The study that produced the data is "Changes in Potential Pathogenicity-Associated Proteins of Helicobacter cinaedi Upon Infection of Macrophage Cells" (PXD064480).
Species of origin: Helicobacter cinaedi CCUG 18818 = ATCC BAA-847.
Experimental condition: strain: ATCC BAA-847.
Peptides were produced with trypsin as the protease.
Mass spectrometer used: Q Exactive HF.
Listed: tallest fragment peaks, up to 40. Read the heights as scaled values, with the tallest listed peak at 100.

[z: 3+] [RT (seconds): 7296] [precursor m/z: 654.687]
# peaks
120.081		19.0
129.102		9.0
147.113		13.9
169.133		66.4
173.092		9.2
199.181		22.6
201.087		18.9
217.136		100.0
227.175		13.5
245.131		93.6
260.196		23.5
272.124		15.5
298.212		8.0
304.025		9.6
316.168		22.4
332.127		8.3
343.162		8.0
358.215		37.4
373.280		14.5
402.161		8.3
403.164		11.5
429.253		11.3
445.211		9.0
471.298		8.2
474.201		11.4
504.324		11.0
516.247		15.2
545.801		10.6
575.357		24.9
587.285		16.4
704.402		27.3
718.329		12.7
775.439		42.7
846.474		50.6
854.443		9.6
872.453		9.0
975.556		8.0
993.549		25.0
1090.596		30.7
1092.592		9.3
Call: LMLIAENSPFAAEAMILK (confidence 99%)
Theoretical neutral mass: 1961.0366 Da
Share of listed intensity explained: 87%
Protein match: 50S ribosomal protein L22 (HCBAA847_1268, A0AAI8QGC0)
Position in protein: 188-205
Organism: Helicobacter cinaedi
Neutral mass: 1961.039 Da
Stretches of unproven order: L1-M2, A5-S8
Interpreted peaks: [(147.113, "y1"), (260.196, "y2"), (373.280, "y3"), (504.324, "y4"), (575.357, "y5"), (704.402, "y6"), (775.439, "y7"), (846.474, "y8"), (993.549, "y9"), (1090.596, "y10"), (545.801, "y10++"), (245.131, "b2"), (358.215, "b3"), (471.298, "b4"), (872.453, "b8"), (129.102, "y1-H2O"), (854.443, "b8-H2O"), (217.136, "a2"), (173.092, "internal AE-CO"), (199.181, "internal LI-CO"), (201.087, "internal AE"), (227.175, "internal LI"), (272.124, "internal AAE"), (298.212, "internal LIA"), (316.168, "internal PFA"), (332.127, "internal EAM"), (343.162, "internal AAEA"), (402.161, "internal AENS"), (403.164, "internal AEAM"), (429.253, "internal MLIA"), (445.211, "internal EAMI"), (516.247, "internal PFAAE"), (587.285, "internal PFAAEA"), (120.081, "immonium F")]